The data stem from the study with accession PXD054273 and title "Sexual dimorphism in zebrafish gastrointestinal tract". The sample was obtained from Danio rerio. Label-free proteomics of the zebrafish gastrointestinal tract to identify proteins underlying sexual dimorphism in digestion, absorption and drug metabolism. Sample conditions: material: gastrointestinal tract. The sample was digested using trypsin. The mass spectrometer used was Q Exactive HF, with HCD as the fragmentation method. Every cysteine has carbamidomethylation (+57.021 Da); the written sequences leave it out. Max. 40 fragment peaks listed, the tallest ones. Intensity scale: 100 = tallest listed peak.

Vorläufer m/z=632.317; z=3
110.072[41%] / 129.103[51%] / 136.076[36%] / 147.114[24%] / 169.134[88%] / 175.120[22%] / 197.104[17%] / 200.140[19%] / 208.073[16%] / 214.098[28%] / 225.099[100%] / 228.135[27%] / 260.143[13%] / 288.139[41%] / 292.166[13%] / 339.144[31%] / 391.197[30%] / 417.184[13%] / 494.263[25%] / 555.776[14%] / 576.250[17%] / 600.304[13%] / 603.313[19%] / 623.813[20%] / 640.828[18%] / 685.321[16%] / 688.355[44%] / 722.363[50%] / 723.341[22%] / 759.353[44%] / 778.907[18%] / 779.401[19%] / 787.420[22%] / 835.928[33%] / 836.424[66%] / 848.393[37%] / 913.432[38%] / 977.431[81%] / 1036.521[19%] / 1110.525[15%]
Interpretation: SHNIYGLGEHVHQTFR
Match confidence: 0.99
Also possible: none in contention
Modifications: none
Calculated mass: 1893.9234 Da
Explained intensity: 47%
Cleavages seen: 8 of 15
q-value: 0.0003
Source protein: Sucrase-isomaltase, intestinal (si, A0AC58HWA7)
Protein positions: 223-238
Taxon: Danio rerio
Termini: one end was not made by the enzyme
Order not fixed by the main ion series: S1-H2, G6-L7, G8-H10, H12-F15
Assignments:
110.072  H immonium
136.076  Y immonium
175.120  y1
197.104  a2
225.099  b2
228.135  int(GLG)
339.144  b3
391.197  int(NIY)
555.776  y9^2
603.313  y10-H2O^2
640.828  y11^2
688.355  y5
722.363  y12^2
778.907  y13^2
787.420  y6
835.928  y14^2
836.424  y14^2 M+1